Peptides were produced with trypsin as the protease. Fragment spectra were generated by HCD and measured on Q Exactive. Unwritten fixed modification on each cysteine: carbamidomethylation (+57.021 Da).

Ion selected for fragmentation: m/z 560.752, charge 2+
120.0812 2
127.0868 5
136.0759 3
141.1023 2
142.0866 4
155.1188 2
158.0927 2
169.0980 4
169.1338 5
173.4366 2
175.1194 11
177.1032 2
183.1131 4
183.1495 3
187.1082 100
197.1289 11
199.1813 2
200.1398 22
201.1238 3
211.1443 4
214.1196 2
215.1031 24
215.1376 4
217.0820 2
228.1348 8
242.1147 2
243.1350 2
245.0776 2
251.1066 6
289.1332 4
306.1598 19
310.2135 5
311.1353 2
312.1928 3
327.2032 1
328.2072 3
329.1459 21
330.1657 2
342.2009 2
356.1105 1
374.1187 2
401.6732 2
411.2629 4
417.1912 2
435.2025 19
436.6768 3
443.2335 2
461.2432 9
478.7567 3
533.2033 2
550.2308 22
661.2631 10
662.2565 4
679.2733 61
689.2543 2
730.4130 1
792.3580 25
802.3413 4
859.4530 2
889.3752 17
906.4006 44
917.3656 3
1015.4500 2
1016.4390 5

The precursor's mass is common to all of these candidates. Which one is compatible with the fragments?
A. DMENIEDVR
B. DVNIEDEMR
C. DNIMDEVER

Answer: B

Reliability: very high, 99%
Interpreted peaks: {"a2": 187.1082, "y5": 679.2733, "y7": 906.4006, "y6": 792.3580, "b2": 215.1031, "internal NI-CO": 200.1398, "y4": 550.2308, "b3": 329.1459, "y2": 306.1598, "y3": 435.2025, "y7-NH3": 889.3752, "y1": 175.1194, "y5-H2O": 661.2631, "internal NI": 228.1348, "internal IE-CO": 215.1376, "y2-NH3": 289.1332, "internal EDE": 374.1187, "y3-H2O": 417.1912, "y1-NH3": 158.0927, "internal VN": 214.1196, "internal IE": 243.1350, "y4-NH3": 533.2033, "internal ED": 245.0776, "b3-H2O": 311.1353, "internal ED-CO": 217.0820, "internal EDE-H2O": 356.1105, "internal VNI": 327.2032}